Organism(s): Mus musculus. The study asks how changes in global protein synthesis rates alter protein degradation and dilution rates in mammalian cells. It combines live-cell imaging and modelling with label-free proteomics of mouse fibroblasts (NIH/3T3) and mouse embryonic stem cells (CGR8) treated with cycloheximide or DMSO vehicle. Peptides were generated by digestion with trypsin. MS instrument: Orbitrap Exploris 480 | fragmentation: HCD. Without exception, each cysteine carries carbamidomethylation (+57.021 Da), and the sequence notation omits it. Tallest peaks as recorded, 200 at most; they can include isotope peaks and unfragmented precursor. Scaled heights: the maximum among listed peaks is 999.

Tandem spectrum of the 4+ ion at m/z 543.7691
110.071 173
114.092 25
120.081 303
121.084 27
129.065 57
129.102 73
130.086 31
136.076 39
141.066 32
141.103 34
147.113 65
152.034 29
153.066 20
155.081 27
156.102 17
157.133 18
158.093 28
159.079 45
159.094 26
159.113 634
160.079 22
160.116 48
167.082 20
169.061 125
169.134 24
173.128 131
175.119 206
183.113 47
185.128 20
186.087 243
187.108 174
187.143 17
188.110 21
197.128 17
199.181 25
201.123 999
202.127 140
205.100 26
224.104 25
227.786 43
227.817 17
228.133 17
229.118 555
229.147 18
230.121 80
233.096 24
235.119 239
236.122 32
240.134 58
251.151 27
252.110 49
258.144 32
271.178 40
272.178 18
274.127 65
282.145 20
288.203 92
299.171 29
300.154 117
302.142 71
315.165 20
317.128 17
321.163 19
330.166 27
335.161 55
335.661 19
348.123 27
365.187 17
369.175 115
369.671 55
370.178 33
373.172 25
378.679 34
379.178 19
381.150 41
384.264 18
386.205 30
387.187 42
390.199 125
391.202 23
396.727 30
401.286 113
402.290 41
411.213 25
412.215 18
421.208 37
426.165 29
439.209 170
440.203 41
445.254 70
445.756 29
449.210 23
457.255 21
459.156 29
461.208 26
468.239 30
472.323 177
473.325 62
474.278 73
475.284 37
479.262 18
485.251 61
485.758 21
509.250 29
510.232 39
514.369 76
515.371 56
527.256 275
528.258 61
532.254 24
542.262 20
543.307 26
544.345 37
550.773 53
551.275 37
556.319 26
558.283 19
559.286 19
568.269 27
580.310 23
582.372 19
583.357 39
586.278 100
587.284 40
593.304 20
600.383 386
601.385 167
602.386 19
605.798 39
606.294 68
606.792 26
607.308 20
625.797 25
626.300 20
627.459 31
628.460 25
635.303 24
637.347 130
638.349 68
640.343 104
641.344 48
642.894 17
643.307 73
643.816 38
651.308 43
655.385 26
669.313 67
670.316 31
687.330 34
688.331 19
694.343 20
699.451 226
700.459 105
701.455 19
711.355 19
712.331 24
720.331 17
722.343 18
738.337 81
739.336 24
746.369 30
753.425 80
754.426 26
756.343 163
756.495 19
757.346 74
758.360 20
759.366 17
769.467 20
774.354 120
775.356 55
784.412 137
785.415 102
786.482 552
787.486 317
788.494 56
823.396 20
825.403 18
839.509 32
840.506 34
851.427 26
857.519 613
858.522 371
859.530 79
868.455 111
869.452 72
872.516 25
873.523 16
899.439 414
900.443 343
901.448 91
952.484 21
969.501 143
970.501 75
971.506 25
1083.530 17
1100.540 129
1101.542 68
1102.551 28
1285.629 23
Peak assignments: imm. H 110.071, imm. F 120.081, imm. F iso1 121.084, y1-H2O 129.102, y1-NH3 130.086, y1 147.113, b2 235.119, b2 iso1 236.122, y2-H2O 258.144, b3-H2O 274.127, internal IGQ 299.171, internal GQM 317.128, internal TDL 330.166, b6-H2O^2 335.161, b6-H2O^2 iso1 335.661, internal MTD 348.123, y3-NH3 373.172, b7-H2O^2 378.679, b7-H2O^2 iso1 379.178, internal HNE 381.150, internal SIGQ 386.205, y3 390.199, y3 iso1 391.202, a4 411.213, b4 439.209, internal MTDL 461.208, internal DLIH 479.262, y8^2 485.251, y4-H2O 509.250, y4-NH3 510.232, y4 527.256, y4 iso1 528.258, y9^2 550.773, y9^2 iso1 551.275, a5 558.283, b5-H2O 568.269, b5 586.278, b5 iso1 587.284, y10-H2O^2 605.798, y10-NH3^2 606.294, y10-NH3^2 iso1 606.792, y5 640.343, y5 iso1 641.344, y11^2 643.307, b6-H2O 669.313, b6-H2O iso1 670.316, b6 687.330, b6 iso1 688.331, y6 753.425, y6 iso1 754.426, b7-H2O 756.343, b7-H2O iso1 757.346, b14-NH3^2 758.360, b7 774.354, b7 iso1 775.356, b15^2 823.396, y7-NH3 851.427, y7 868.455, y7 iso1 869.452, y8-NH3 952.484, y8 969.501, y8 iso1 970.501, y8 iso2 971.506, y9 1100.540, y9 iso1 1101.542, y9 iso2 1102.551, y11 1285.629
First choice: HPGFFTSIGQMTDLIHNEK - 99%
Modified residues: none; Formula: C97H146N26O29S; Monoisotopic mass: 2171.0470 Da; Precursor mass error: +0.1 ppm; Bond coverage: 14 of 18; Precursor neutral mass: 2171.047 Da